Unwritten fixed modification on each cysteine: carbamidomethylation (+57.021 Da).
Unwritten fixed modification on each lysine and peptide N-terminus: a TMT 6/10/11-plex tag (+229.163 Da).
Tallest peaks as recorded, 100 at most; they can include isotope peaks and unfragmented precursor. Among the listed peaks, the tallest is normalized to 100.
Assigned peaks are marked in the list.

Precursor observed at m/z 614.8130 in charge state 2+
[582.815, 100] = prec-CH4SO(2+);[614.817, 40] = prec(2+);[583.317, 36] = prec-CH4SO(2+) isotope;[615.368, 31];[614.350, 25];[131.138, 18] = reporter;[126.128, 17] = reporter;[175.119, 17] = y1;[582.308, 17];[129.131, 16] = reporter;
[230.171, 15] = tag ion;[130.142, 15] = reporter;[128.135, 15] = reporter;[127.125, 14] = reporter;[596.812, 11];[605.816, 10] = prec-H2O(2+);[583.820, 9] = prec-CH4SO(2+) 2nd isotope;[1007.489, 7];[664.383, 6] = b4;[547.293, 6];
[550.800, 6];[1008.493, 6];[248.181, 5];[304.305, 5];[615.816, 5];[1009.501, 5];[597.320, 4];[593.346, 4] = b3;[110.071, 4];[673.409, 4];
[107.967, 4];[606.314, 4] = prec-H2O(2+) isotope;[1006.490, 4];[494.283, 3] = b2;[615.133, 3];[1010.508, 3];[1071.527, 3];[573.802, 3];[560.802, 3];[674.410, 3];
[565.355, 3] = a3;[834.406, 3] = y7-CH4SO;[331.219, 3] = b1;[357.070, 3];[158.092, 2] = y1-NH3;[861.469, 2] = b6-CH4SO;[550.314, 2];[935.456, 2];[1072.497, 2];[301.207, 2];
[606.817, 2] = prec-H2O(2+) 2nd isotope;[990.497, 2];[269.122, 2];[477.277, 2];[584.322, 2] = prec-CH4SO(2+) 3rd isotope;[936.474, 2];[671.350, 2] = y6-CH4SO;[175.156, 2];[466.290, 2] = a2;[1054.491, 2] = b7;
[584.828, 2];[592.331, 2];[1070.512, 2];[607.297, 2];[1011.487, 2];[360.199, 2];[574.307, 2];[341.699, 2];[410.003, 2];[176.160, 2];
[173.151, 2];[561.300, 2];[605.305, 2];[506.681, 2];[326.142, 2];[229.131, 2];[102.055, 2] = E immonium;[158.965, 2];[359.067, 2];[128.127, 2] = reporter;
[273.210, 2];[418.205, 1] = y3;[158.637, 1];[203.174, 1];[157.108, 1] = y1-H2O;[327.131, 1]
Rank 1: TYVAM[Oxidation]NER (confidence 98%)
Chemical formula: C49[13C]4H86N13[15N]O17S | Precursor mass error: -0.5 ppm | Intensity explained: 62% | Cleavages seen: 6 of 7 | Protein match: UPF0449 protein C19orf25 homolog (Q6AY72) | Residues the ladder does not order: N6-E7

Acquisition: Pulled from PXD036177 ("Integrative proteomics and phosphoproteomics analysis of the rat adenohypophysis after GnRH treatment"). The material is from Rattus norvegicus. Sample conditions: material: adenohypophysis; multiplexed conditions: negative control and GnRH (gonadorelin) treated. Digested with trypsin. MS instrument: Q Exactive HF | fragmentation: HCD.